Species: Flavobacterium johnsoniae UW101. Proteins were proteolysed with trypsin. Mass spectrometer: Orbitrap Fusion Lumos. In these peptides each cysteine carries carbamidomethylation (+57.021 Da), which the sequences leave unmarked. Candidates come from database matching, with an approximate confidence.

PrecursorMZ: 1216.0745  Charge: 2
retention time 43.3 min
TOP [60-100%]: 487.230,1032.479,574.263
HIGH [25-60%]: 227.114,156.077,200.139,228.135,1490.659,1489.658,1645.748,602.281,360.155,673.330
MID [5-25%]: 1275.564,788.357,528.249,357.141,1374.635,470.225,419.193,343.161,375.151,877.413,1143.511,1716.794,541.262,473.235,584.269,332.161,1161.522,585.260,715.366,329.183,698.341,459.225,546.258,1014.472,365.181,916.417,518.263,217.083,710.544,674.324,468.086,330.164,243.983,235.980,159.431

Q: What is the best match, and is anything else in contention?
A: NITGSELAGVDVNEPFDVSPYAH
Match probability: 0.99
Also possible: none

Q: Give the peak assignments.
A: 156.08 y1 | 200.14 a2 | 217.08 int. SE | 227.11 y2 | 228.14 b2 | 329.18 b3 | 330.16 int. SEL | 332.16 int. PYA | 343.16 int. VNE | 360.16 int. PFD | 375.15 int. TGSE | 419.19 int. SPYA | 459.23 int. PFDV | 473.24 b5 | 487.23 y4 | 546.26 int. PFDVS | 574.26 y5 | 584.27 b6-H2O | 602.28 b6 | 673.33 y6 | 698.34 b7-NH3 | 715.37 b7 | 788.36 y7 | 1014.47 y9-H2O | 1032.48 y9 | 1143.51 y10-H2O | 1161.52 y10 | 1275.56 y11 | 1374.64 y12 | 1489.66 y13 | 1490.66 y13 isotope | 1645.75 y15 | 1716.79 y16

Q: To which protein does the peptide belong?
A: Sulfite reductase (Ferredoxin) (Fjoh_1504, A5FJT6), residues 128 to 150.

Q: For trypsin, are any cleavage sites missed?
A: No missed cleavages.

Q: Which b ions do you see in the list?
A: b2, b3, b5, b6 and b7.

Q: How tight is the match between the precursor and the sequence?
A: theoretical_mz=1216.0742; error=+0.2 ppm.